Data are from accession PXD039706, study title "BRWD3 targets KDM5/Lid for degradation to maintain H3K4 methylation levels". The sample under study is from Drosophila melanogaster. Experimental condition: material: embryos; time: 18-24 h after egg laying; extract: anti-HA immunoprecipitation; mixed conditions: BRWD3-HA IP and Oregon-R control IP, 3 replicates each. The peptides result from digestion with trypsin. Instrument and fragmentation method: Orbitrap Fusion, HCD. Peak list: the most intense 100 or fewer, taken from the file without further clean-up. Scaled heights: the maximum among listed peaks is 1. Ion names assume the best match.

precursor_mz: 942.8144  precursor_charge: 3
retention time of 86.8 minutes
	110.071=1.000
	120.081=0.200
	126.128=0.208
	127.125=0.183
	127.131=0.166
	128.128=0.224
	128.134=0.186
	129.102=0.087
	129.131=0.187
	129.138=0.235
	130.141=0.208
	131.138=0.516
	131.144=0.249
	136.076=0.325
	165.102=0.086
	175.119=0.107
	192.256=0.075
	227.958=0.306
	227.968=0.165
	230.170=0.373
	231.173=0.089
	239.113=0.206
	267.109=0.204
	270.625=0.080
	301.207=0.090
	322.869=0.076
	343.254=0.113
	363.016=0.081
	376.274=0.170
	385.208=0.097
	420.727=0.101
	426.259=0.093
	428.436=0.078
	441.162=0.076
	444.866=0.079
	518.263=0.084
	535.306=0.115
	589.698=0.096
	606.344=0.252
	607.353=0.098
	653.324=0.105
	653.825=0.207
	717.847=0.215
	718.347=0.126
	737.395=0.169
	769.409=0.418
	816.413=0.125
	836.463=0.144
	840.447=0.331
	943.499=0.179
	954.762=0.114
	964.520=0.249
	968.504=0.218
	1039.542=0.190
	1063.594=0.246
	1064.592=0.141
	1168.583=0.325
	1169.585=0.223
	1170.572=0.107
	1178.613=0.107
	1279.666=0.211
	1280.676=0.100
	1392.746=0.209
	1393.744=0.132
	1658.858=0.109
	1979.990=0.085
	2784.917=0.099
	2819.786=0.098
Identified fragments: y1 = 175.119 | y7 = 737.395 | y8 = 836.463 | y9 = 964.520 | y10 = 1063.594 | y11 = 1178.613 | y12 = 1279.666 | y13 = 1392.746 | y15 = 1658.858 | b1 = 301.207 | b3 = 535.306 | b4 = 606.344 | b5 = 769.409 | b6 = 840.447 | b7 = 968.504 | b8 = 1039.542 | b9 = 1168.583 | b10++ = 653.324 | b11++ = 717.847 | int(EH-CO) = 239.113 | int(EH) = 267.109 | H immonium = 110.071 | F immonium = 120.081 | Y immonium = 136.076 | tag ion = 230.170 | reporter ion = 126.128 | reporter ion = 127.125 | reporter ion = 127.131 | reporter ion = 128.128 | reporter ion = 128.134 | reporter ion = 129.131 | reporter ion = 129.138 | reporter ion = 130.141 | reporter ion = 131.138 | reporter ion = 131.144 | tag ion isotope = 231.173 | b4 isotope = 607.353 | b11++ isotope = 718.347 | y10 isotope = 1064.592 | b9 isotope = 1169.585 | y12 isotope = 1280.676 | y13 isotope = 1393.744
Best match: (tmt)-AYAAYAQAEHELTDVQVLTGSGFR [high]
PTMs: a TMT 6/10/11-plex tag on the N-terminus | Chemical formula: C123[13C]4H193N32[15N]O40 | Explained intensity: 76% | Cleavages seen: 17 of 23 | Measured neutral mass: 2825.421 Da | Residues whose order the peaks leave open: Y2-A3, L18-F23